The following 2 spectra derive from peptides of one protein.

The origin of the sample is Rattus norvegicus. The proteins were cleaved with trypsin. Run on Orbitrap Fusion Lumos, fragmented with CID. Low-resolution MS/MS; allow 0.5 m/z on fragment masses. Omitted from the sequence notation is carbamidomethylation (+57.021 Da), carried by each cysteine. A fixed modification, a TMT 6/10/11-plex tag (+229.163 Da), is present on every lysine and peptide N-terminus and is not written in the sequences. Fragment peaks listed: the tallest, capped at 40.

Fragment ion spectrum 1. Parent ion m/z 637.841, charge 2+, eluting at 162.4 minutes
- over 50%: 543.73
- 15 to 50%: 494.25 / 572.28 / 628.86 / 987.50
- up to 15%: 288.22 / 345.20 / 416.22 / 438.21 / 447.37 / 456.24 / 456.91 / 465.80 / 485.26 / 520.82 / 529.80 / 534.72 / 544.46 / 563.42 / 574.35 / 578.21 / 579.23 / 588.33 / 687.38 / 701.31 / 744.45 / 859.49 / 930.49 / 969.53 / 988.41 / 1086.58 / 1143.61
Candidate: TNELGDAGVGL
Match probability: 0.99
Peak annotations: 288.22 is y_3; 345.20 is y_4; 416.22 is y_5; 588.33 is y_7; 574.35 is b_3; 687.38 is b_4; 744.45 is b_5; 859.49 is b_6; 930.49 is b_7; 987.50 is b_8; 1086.58 is b_9; 1143.61 is b_10; 969.53 is b_8-H2O; 628.86 is p-H2O++; 988.41 is b_8 isotope

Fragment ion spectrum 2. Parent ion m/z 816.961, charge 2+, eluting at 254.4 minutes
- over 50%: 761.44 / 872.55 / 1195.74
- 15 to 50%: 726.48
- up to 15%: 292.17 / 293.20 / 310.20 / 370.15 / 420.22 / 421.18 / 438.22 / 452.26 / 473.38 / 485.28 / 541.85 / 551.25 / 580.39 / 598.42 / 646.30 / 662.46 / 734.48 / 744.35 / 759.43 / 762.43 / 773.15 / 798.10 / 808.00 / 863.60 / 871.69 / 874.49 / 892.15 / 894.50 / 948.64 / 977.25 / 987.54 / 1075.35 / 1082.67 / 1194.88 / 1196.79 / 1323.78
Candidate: WTELLPLIQQY
Match probability: 0.99
Peak annotations: 310.20 is y_2; 438.22 is y_3; 551.25 is y_4; 761.44 is y_6; 874.49 is y_7; 759.43 is b_4; 872.55 is b_5; 1082.67 is b_7; 1195.74 is b_8; 1323.78 is b_9; 292.17 is y_2-H2O; 420.22 is y_3-H2O; 744.35 is y_6-NH3; 808.00 is p-H2O++; 762.43 is y_6 isotope; 1196.79 is b_8 isotope

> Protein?
Ribonuclease inhibitor (Rnh1, P29315).

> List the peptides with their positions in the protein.
WTELLPLIQQY (15-25), TNELGDAGVGL (60-70).

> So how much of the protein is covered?
22 of 456 residues (5%).